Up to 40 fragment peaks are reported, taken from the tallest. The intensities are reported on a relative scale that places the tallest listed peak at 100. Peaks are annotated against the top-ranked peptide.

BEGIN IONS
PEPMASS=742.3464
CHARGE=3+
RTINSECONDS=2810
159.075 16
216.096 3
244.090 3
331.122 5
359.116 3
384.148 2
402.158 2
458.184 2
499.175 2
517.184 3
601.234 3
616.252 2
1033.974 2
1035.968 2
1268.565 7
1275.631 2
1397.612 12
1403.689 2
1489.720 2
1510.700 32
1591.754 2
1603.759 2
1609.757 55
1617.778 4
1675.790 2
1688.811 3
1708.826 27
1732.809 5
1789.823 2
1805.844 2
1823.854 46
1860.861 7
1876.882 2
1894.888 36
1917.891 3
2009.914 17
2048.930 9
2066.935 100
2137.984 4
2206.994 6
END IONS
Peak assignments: 159.075 (b2), 216.096 (b3), 244.090 (int AGD), 331.122 (b4), 359.116 (int GDAD), 384.148 (b5-H2O), 402.158 (b5), 499.175 (b6-H2O), 517.184 (b6), 601.234 (y6), 616.252 (b7), 1033.974 (y21^2+), 1268.565 (y13), 1397.612 (y14), 1510.700 (y15), 1591.754 (y16-H2O), 1609.757 (y16), 1708.826 (y17), 1805.844 (y18-H2O), 1823.854 (y18), 1876.882 (y19-H2O), 1894.888 (y19), 2009.914 (y20), 2048.930 (y21-H2O), 2066.935 (y21), 2137.984 (y22)
Ranking:
1) SAGDADVVIEARSGPQAHEGAGM (prob. 99%)
Elemental formula: C90H145N29O35S
Calculated mass: 2224.0179 Da
Precursor error: -0.2 ppm
Intensity explained: 90%
Bonds covered: 11 of 22
From protein: Neuropeptide-Like Protein (nlp-20, Q94233)
Taxon: Caenorhabditis elegans

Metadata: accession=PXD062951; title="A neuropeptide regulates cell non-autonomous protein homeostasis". Source species: Caenorhabditis elegans. The study asks how activating the endoplasmic reticulum unfolded protein response in glia signals to peripheral tissues in C. elegans, and which neuropeptides are involved. Endogenous neuropeptides were profiled in day 2 adult worms from different strains, with ten replicates per strain, alongside genetic screens that pointed to FLP-17. Conditions of this sample: material: whole worms (adult hermaphrodites); time: day 2 of adulthood; medium: liquid culture with E. coli OP50; extract: methanol/water/acetic acid peptide extract, delipidated, size-excluded, C18 desalted. The workflow contained no protease digestion step. Spectrometer: Q Exactive.